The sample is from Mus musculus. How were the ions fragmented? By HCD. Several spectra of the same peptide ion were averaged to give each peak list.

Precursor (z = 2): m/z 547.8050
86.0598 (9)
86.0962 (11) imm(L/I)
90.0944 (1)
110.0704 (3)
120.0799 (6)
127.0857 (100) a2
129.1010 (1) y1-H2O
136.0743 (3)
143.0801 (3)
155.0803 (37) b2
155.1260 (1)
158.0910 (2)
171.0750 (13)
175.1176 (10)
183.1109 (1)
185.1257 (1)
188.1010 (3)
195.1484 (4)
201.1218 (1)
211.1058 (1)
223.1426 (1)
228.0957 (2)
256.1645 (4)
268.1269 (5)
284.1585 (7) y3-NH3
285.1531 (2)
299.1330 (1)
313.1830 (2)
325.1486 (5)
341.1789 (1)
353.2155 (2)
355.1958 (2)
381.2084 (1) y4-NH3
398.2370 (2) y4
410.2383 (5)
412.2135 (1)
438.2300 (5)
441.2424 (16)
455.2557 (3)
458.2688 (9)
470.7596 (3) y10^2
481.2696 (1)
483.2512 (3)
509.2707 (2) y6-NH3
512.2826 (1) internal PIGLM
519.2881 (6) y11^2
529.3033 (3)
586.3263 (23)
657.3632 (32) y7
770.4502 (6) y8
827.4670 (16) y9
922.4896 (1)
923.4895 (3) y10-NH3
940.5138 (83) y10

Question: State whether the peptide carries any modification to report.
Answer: The answer is no.

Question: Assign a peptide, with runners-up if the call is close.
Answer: {"GPIGLMGAPGPK": "98%"}

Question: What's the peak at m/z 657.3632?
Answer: The identity of the m/z 657.3632 peak is y7: the last 7 residues (MGAPGPK), charge 1+.

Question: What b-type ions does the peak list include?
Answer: b2.

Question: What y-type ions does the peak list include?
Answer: y4, y7, y8, y9, y10 and y11.